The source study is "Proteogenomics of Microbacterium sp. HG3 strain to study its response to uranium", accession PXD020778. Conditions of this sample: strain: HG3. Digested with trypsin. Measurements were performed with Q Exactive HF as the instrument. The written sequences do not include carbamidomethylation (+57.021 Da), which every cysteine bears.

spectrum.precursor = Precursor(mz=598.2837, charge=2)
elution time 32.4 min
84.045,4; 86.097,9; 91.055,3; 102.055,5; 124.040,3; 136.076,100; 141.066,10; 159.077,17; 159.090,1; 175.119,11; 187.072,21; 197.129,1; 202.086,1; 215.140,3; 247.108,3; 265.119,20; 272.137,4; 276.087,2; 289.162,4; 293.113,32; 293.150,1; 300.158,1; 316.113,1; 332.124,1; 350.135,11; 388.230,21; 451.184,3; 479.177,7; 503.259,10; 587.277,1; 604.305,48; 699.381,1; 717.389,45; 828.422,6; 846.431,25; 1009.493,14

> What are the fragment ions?
y1 (175.119); y2 (289.162); y3 (388.230); y4 (503.259); y5 (604.305); y6 (717.389); y7 (846.431); y8 (1009.493); b2 (187.072); b3 (350.135); b4 (479.177); y2-17 (272.137); y5-17 (587.277); y6-18 (699.381); y7-18 (828.422); b3-18 (332.124); a2 (159.077); a4 (451.184); int IT-18 (197.129); int IT (215.140); int EY-28 (265.119); int EY (293.113); E-18 immonium (84.045); L/I immonium (86.097); E immonium (102.055); Y immonium (136.076)

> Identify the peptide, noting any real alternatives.
GEYEITDVNR
ID confidence: 99%

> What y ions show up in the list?
y1, y2, y3, y4, y5, y6, y7 and y8.

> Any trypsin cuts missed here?
No.

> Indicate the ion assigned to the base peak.
m/z 136.076, ion Y immonium, the immonium ion of tyrosine.